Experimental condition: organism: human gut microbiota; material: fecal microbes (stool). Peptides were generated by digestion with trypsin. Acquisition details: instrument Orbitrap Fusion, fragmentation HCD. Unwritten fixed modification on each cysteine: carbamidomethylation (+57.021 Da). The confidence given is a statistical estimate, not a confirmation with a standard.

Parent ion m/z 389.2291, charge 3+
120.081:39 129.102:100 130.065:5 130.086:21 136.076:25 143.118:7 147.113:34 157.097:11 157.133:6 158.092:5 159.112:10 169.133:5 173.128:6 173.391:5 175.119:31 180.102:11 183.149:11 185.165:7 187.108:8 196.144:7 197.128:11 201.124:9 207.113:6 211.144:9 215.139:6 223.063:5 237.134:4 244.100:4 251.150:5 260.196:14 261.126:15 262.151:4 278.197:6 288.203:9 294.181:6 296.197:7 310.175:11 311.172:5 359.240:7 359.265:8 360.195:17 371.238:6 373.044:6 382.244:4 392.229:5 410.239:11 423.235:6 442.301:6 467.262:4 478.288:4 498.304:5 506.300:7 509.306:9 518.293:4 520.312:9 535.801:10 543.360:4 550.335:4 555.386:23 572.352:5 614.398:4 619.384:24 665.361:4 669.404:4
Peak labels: 147.11 y1 | 310.18 y2 | 520.31 y4 | 311.17 b3 | 410.24 b4 | 509.31 b5 | 129.10 y1-H2O | 130.09 y1-NH3 | 392.23 b4-H2O | 382.24 a4 | 136.08 Y immonium
Top candidate: QLS(-h2o)VVHPIYK
Posterior probability: 70%